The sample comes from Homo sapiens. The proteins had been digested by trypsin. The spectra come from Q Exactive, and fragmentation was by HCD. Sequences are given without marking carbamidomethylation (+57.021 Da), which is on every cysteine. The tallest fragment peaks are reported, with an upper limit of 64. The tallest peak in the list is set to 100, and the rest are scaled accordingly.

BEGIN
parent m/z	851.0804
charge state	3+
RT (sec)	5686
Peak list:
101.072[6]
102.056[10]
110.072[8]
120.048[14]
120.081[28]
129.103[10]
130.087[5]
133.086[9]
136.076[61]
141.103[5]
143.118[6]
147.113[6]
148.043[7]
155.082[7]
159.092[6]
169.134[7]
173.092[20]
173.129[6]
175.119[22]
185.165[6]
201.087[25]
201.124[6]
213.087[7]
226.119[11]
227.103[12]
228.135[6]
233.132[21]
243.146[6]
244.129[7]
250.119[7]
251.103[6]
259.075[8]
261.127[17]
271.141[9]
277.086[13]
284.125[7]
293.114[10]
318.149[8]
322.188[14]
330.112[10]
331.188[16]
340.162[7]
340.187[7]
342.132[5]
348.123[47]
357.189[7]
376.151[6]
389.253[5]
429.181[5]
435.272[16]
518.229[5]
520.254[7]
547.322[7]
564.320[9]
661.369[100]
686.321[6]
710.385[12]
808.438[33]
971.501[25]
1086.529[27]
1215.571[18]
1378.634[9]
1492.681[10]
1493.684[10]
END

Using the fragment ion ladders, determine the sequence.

The precursor sits at m/z 851.0804 with charge 3+, so the neutral mass is 2550.219 Da.

y series, read from the C-terminus, beginning at water plus a proton (19.018):
y1 175.119: +156.101 = R
y2 322.188: +147.069 = F
y3 435.272: +113.084 = L/I
y4 564.320: +129.048 = E
y5 661.369: +97.049 = P
y6 808.438: +147.069 = F
y7 971.501: +163.063 = Y
y8 1086.529: +115.028 = D
y9 1215.571: +129.042 = E
y10 1378.634: +163.063 = Y
y11 1492.681: +114.047 = N
The gap from the last y ion to the whole peptide (MH+) is 1058.55, which corresponds to an unassigned stretch

b series, read from the N-terminus, beginning at a proton (1.007):
b2 201.087: +200.080 = possibly A + E
b3 348.123: +147.036 = M(+15.99)
b5 518.229: +170.106 = possibly A + V, or G + L/I

b 518.229 plus y 1492.681 differs from the neutral mass plus two protons by 541.32 = an unassigned stretch

Combined: <gap 200.080>M[+15.9949]<gap 170.106><gap 541.32>NYEDYFPELFR. These steps give only the mass of each gap. Mass does not tell L from I, so L stands for either.

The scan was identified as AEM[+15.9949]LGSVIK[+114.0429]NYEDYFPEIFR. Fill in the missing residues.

200.080: AE, 200.080 by calculation
170.106: LG, 170.106 by calculation
541.32: SVIK[+114.0429], 541.322 by calculation
Total: 2550.210 Da calculated, 2550.219 Da from the precursor.

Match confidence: almost certain, 99%
Peak annotations: 102.056 (E immonium) | 120.081 (F immonium) | 136.076 (Y immonium) | 173.092 (a2) | 175.119 (y1) | 201.087 (b2) | 226.119 (internal-GSV-H2O) | 227.103 (internal-PE) | 233.132 (internal-M[+15.9949]L-CO) | 244.129 (internal-GSV) | 259.075 (internal-EM[+15.9949]-H2O) | 261.127 (internal-M[+15.9949]L) | 277.086 (internal-EM[+15.9949]) | 284.125 (b3-CH4SO) | 293.114 (internal-YE) | 318.149 (internal-M[+15.9949]LG) | 322.188 (y2) | 330.112 (b3-H2O) | 331.188 (y5++) | 340.187 (internal-PEI) | 348.123 (b3) | 357.189 (internal-K[+114.0429]N) | 435.272 (y3) | 518.229 (b5) | 520.254 (internal-K[+114.0429]NY) | 564.320 (y4) | 661.369 (y5) | 686.321 (b7-H2O) | 808.438 (y6) | 971.501 (y7) | 1086.529 (y8) | 1215.571 (y9) | 1378.634 (y10) | 1492.681 (y11) | 1493.684 (y11 iso1)